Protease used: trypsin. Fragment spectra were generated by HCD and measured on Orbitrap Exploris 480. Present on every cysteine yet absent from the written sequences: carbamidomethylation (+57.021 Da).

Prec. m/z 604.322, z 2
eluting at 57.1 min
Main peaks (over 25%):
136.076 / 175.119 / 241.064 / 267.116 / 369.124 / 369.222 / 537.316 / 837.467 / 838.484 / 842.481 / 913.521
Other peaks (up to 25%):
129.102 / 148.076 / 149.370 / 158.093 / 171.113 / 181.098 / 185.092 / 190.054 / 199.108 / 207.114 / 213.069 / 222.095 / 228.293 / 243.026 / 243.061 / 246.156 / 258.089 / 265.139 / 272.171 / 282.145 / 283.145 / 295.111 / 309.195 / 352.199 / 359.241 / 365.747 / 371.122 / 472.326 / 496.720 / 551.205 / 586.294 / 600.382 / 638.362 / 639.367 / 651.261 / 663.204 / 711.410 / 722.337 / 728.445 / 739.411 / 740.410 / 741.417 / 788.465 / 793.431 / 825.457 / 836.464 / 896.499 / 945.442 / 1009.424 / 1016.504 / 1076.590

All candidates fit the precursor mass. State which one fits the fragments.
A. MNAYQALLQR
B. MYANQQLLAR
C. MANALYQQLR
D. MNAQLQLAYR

B, peptide MYANQQLLAR. Per candidate, the matched b and y ions number 4 for A, 10 for B, 2 for C and 2 for D.

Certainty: 0.90
Fragment ions: 136.076 Imm-Y; 158.093 y1-NH3; 175.119 y1; 246.156 y2; 267.116 a2; 295.111 b2; 359.241 y3; 472.326 y4; 600.382 y5; 711.410 y6-NH3; 728.445 y6; 825.457 y7-NH3; 842.481 y7; 896.499 y8-NH3; 913.521 y8; 945.442 b8-NH3; 1076.590 y9